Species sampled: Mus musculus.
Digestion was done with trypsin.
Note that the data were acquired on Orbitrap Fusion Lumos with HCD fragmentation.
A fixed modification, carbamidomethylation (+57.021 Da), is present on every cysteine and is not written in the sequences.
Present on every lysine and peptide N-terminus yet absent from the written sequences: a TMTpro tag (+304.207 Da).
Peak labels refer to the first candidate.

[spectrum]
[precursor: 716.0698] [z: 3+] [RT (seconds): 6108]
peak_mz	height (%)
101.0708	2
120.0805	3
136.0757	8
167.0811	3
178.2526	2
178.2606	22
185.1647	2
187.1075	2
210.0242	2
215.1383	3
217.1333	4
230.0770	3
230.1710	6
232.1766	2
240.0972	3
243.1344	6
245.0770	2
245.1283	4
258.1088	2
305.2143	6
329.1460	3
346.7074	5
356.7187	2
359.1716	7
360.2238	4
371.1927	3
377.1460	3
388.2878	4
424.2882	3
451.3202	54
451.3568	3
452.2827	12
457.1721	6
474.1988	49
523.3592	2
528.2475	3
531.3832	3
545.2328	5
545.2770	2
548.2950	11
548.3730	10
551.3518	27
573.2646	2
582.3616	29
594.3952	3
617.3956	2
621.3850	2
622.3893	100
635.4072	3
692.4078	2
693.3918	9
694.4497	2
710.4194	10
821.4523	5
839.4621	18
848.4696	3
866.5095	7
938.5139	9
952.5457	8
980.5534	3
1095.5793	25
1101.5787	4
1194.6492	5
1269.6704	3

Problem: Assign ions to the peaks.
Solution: [(451.3202, "y1"), (582.3616, "y2"), (710.4194, "y3"), (839.4621, "y4"), (952.5457, "y5"), (452.2827, "b1"), (551.3518, "b2"), (622.3893, "b3"), (866.5095, "b5"), (980.5534, "b6"), (1095.5793, "b7"), (1194.6492, "b8"), (692.4078, "y3-H2O"), (693.3918, "y3-NH3"), (821.4523, "y4-H2O"), (424.2882, "a1"), (523.3592, "a2"), (594.3952, "a3"), (215.1383, "int(IE-CO)"), (217.1333, "int(PF-CO)"), (230.0770, "int(ND)"), (240.0972, "int(EQ-H2O)"), (243.1344, "int(IE)"), (245.1283, "int(PF)"), (258.1088, "int(EQ)"), (329.1460, "int(NDV)"), (359.1716, "int(PFN)"), (371.1927, "int(IEQ)"), (377.1460, "int(FND)"), (474.1988, "int(PFND)"), (573.2646, "int(PFNDV)"), (101.0708, "immonium Q"), (120.0805, "immonium F"), (305.2143, "cleaved tag")]

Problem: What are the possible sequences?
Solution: FVAPFNDVIEQMK (confidence 99%)

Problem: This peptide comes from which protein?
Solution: BRCA1-associated protein (Brap, Q99MP8), residues 179 to 191.

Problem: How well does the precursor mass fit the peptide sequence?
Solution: Error in ppm: +4.0 (calculated m/z 716.0669).

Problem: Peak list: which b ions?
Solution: b1, b2, b3, b5, b6, b7 and b8.

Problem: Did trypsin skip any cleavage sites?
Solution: No missed cleavages.